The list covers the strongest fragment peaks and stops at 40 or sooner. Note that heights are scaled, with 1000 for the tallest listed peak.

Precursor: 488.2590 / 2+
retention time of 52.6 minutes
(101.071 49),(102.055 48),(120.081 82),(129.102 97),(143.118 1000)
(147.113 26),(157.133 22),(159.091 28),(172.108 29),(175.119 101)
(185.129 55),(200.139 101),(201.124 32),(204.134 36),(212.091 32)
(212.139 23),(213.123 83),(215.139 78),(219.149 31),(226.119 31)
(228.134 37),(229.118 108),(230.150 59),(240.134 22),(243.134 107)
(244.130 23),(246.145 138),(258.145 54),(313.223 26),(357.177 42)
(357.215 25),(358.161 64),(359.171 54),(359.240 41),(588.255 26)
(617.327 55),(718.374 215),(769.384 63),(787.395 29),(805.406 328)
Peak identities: nothing assigned
Candidates: unknown
Precursor neutral mass: 974.503 Da

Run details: Origin (species): Homo sapiens. Sample conditions: material: skin stratum corneum (tape strip); clinical group: actinic keratosis lesion. Digestion enzyme: trypsin. Recorded with HCD fragmentation (instrument: Q Exactive).